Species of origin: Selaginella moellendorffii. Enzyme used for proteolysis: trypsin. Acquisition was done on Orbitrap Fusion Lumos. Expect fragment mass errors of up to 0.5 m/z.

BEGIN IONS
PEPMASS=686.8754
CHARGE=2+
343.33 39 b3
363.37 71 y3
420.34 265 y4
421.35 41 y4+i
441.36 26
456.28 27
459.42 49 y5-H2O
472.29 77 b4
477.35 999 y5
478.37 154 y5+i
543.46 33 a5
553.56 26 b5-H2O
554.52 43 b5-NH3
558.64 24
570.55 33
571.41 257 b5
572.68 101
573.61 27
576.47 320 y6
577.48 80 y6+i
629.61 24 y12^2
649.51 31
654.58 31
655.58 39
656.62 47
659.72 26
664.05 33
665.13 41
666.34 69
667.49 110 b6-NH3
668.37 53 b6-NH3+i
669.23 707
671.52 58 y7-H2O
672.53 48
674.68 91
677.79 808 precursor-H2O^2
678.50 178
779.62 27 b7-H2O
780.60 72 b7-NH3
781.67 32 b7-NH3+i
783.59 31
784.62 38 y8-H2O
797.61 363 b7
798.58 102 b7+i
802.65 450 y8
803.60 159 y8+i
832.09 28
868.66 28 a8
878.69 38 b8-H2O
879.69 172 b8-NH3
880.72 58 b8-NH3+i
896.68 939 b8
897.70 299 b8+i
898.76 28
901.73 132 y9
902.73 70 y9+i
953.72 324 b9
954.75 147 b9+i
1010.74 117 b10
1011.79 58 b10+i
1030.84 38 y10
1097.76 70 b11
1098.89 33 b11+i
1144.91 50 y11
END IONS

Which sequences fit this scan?
DINEVILVGGSTR (confident)

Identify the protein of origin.
Uncharacterized protein (SELMODRAFT_117446, D8SIJ6), residues 383 to 395; it is shared, with other genes numbering 3.